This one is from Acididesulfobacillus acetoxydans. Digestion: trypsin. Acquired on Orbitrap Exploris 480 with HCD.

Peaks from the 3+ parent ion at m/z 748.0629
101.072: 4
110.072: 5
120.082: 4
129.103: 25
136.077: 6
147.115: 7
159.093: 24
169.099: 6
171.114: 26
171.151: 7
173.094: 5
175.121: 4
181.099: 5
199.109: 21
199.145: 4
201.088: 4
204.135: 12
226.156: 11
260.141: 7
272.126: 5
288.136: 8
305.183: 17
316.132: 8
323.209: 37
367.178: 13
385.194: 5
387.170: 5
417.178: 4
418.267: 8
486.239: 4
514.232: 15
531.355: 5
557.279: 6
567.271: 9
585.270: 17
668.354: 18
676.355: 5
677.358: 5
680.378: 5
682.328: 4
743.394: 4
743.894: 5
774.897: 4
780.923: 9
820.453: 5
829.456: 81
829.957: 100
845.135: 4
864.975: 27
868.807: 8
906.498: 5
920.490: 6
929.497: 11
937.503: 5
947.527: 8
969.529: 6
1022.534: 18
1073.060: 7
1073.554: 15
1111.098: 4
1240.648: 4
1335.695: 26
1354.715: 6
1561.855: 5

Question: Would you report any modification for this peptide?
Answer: Modifications to report: none.

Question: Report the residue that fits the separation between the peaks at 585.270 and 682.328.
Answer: The spacing comes out at 97.058. That corresponds to proline (P), residue mass 97.053.

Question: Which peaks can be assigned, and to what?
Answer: {"147.12": "y1", "204.14": "y2", "305.18": "y3", "418.27": "y4", "531.36": "y5", "1335.70": "y12", "668.35": "y12++", "780.92": "y14++", "829.46": "y15++", "864.98": "y16++", "929.50": "y17++", "1022.53": "y18++", "1073.06": "y19++", "199.11": "b2", "514.23": "b4", "585.27": "b5", "682.33": "b6", "129.10": "y1-H2O", "820.45": "y15-H2O++", "920.49": "y17-H2O++", "181.10": "b2-H2O", "367.18": "b3-H2O", "171.11": "a2", "486.24": "a4", "169.10": "int(AP)", "173.09": "int(EA-CO)", "201.09": "int(EA)", "226.16": "int(PK)", "260.14": "int(TW-CO)", "288.14": "int(TW)", "316.13": "int(WE)", "323.21": "int(PPK)", "387.17": "int(WEA)", "417.18": "int(TWE)", "101.07": "imm(Q)", "120.08": "imm(F)", "136.08": "imm(Y)", "159.09": "imm(W)", "829.96": "y15++ 13C", "1073.55": "y19++ 13C"}

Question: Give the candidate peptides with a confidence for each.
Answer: {"PTWEAPPKPGPDQFYLLTGK": "secure, 99%"}

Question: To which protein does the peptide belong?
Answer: Molybdopterin oxidoreductase Fe4S4 domain protein (DEACI_1011, A0A8S0W260), residues 600 to 619.

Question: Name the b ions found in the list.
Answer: b2, b4, b5 and b6.